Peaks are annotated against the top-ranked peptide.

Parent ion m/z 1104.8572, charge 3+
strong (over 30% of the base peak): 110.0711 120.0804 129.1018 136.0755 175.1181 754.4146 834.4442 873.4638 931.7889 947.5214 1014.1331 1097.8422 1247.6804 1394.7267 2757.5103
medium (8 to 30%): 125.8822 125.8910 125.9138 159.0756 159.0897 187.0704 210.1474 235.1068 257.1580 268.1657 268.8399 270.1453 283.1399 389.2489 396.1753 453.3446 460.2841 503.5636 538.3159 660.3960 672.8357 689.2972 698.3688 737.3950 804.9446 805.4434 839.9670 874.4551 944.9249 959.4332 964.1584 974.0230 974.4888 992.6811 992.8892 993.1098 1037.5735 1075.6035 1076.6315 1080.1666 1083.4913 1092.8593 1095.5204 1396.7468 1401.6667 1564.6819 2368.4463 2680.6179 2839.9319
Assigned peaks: nothing assigned
Assignment: no peptide assigned

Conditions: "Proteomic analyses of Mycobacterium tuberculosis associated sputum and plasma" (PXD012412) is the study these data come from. The study's record names Mycobacterium tuberculosis and Homo sapiens. Experimental condition: extract: FASP tryptic digest. The enzyme used for digestion was trypsin. MS instrument: Q Exactive | fragmentation: HCD.